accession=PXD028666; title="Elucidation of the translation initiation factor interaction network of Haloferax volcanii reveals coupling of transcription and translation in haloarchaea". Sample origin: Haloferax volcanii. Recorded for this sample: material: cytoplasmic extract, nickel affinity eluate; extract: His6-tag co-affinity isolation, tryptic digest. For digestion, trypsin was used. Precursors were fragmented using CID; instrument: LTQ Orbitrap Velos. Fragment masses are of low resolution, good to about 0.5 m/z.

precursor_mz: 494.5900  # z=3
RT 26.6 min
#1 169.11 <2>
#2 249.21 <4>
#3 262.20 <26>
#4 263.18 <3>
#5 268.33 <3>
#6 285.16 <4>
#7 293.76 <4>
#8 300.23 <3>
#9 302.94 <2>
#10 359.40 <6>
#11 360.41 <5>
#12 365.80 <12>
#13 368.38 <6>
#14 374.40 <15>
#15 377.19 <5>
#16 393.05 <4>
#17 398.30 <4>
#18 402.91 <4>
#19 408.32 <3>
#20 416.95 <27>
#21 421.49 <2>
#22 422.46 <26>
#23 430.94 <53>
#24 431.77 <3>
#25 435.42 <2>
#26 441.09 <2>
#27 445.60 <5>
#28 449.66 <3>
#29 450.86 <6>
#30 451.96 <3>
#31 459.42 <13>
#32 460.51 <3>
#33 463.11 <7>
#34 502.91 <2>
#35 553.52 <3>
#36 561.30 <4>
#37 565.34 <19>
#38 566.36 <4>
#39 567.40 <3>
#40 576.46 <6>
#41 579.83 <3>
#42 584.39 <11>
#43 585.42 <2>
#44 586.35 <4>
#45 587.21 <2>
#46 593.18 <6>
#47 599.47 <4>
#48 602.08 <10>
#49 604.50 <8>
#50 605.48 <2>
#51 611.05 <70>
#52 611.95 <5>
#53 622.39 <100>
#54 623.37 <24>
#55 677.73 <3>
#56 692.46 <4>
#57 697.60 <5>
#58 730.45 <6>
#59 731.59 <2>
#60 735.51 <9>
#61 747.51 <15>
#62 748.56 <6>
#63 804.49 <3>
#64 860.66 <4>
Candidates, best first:
#1 KRPAMYIGSTDSR [secure]
Modified residues: none
Theoretical neutral mass: 1480.7456 Da
Matched intensity: 64%
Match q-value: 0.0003
From protein: DNA gyrase subunit B (gyrB, D4GZ01)
Position in protein: 23-35
Taxon: Haloferax volcanii
Observed mass: 1480.748 Da
Peak identities: y2 262.20 | y3 377.19 | y5 565.34 | y6 622.39 | y7 735.51 | y7 2+ 368.38 | y11 2+ 599.47 | b5 584.39 | b6 747.51 | b6 2+ 374.40 | b7 860.66 | b7 2+ 430.94 | b8 2+ 459.42 | b9 2+ 502.91 | b11 2+ 611.05 | b4-H2O 435.42 | b11-H2O 2+ 602.08 | b5 M+1 585.42 | y6 M+1 623.37 | b6 M+1 748.56